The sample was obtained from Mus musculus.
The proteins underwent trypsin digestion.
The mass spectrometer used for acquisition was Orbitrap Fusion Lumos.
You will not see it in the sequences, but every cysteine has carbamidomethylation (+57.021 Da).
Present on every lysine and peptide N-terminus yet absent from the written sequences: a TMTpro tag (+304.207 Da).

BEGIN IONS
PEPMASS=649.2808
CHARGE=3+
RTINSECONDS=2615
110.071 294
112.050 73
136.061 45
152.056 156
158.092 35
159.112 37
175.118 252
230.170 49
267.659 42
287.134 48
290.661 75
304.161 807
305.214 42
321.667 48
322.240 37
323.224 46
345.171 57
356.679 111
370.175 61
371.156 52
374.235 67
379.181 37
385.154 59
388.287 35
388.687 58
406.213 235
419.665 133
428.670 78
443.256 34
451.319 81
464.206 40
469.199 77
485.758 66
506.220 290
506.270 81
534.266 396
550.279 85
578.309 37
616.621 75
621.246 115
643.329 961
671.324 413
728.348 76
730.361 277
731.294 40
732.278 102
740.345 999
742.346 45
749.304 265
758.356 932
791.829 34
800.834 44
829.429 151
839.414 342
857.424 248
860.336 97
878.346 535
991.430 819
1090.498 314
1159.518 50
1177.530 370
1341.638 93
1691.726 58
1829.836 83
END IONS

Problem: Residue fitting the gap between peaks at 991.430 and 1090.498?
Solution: The interval measures 99.068 and matches valine (V), residue mass 99.068.

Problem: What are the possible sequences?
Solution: S(+79.97)CHSVLEQDSDER (99%)

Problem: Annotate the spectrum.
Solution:
H immonium: 110.071
y1-NH3: 158.092
y1: 175.118
y2-NH3: 287.134
y2: 304.161
cleaved tag: 305.214
b3++: 385.154
b4-H2O++: 419.665
b4++: 428.670
b5-H2O++: 469.199
b6-H3PO4++: 485.758
y4: 506.220
b2-H3PO4: 534.266
b7-H3PO4++: 550.279
precursor-H3PO4+++: 616.621
y5: 621.246
b3-H3PO4: 671.324
y6-H2O: 731.294
y6-NH3: 732.278
y6: 749.304
b4-H3PO4: 758.356
b5-H3PO4: 857.424
y7-H2O: 860.336
y7: 878.346
y8: 991.430
y9: 1090.498
y10-H2O: 1159.518
y10: 1177.530